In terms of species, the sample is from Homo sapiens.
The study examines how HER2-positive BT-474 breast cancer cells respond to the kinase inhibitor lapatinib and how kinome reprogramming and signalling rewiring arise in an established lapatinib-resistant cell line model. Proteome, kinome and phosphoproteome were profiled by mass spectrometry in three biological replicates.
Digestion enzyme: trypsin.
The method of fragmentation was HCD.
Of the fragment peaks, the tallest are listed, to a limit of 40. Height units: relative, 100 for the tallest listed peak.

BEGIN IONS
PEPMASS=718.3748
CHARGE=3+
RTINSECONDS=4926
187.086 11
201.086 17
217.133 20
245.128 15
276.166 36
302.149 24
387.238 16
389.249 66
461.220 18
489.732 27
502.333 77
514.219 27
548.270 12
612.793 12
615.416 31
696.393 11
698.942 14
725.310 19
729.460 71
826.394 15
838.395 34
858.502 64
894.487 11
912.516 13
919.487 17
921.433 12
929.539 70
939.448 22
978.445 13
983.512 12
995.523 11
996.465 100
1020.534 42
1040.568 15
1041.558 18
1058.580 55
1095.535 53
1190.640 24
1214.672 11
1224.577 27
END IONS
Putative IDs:
1. [Carbamyl]-WFHPNITGVEAENLLLTR	near certain, 99%
Modifications: carbamylation on the N-terminus
Chemical formula: C98H149N27O28
Theoretical neutral mass: 2152.1065 Da
Share of listed intensity explained: 79%
Bond coverage: 13 of 17
Taxon: Homo sapiens
Precursor neutral mass: 2152.103 Da
Ions assigned: b8 at 996.465, y4 at 502.333, y6 at 729.460, y8 at 929.539, y3 at 389.249, y7 at 858.502, y9 at 1058.580, b9 at 1095.535, y2 at 276.166, b6 at 838.395, y5 at 615.416, b8-H2O^2+ at 489.732, b3 at 514.219, b10 at 1224.577, b7 at 939.448, b5 at 725.310, b7-H2O^2+ at 461.220, y9-NH3 at 1041.558, EA internal at 201.086, b14^2+ at 826.394, y9-H2O at 1040.568, y8-NH3 at 912.516, b10^2+ at 612.793, b7-H2O at 921.433, b9^2+ at 548.270, y11 at 1214.672